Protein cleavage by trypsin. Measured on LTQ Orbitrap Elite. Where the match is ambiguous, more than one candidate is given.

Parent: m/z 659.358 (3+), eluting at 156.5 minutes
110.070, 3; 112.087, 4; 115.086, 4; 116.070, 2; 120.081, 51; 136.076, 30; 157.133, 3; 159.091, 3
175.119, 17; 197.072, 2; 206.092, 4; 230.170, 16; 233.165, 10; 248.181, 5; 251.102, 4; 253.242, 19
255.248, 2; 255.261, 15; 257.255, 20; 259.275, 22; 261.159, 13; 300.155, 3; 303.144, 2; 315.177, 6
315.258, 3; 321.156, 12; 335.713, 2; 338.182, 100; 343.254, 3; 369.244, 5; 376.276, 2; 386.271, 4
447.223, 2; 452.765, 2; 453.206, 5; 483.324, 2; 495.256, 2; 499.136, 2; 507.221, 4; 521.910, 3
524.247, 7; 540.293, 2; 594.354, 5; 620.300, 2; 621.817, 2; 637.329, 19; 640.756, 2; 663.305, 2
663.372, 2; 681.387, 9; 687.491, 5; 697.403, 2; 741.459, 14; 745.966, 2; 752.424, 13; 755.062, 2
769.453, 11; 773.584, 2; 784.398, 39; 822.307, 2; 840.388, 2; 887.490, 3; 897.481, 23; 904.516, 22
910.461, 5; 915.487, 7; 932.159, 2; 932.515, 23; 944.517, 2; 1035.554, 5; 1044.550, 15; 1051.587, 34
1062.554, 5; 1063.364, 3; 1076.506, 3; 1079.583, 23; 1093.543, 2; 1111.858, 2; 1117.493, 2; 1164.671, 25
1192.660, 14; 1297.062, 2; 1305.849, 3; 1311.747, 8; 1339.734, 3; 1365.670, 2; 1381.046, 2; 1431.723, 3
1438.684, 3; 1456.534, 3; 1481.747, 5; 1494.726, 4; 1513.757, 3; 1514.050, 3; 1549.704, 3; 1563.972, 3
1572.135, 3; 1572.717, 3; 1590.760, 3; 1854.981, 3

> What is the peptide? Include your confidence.
[TMT6plex]-RPQSAYFLFLADYR
Match confidence: almost certain
Also possible: -

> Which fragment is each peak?
175.119 (y(1) +R) | 338.182 (y(2) +Y) | 453.206 (y(3) +D) | 524.247 (y(4) +A) | 637.329 (y(5) +L) | 784.398 (y(6) +F) | 897.481 (y(7) +L) | 1044.550 (y(8) +F) | 1365.670 (y(11) +SAY) | 386.271 (b(1) +[TMT6plex]-R) | 483.324 (b(2) +P) | 769.453 (b(5) +QSA) | 932.515 (b(6) +Y) | 1079.583 (b(7) +F) | 540.293 (b(7)^2) | 1192.660 (b(8) +L) | 1339.734 (b(9) +F) | 321.156 (y(2)-17) | 507.221 (y(4)-17) | 620.300 (y(5)-17) | 594.354 (b(3)-17) | 681.387 (b(4)-17) | 752.424 (b(5)-17) | 915.487 (b(6)-17) | 1062.554 (b(7)-17) | 741.459 (a(5)) | 904.516 (a(6)) | 1051.587 (a(7)) | 1164.671 (a(8)) | 1311.747 (a(9)) | 233.165 (FL-28 internal) | 261.159 (FL internal) | 300.155 (LAD internal) | 447.223 (FLAD internal) | 112.087 (imm(R-17)) | 120.081 (imm(F)) | 136.076 (imm(Y)) | 230.170 (tag ion)

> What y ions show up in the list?
y1, y2, y3, y4, y5, y6, y7, y8 and y11.

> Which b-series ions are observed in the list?
b1, b2, b5, b6, b7, b8 and b9.

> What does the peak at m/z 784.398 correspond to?
m/z 784.398 represents y(6), namely the last 6 residues (FLADYR), charge 1+.

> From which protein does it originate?
High mobility group protein B1 (MGAL_10B052836, A0A8B6BX65), residues 97 to 110.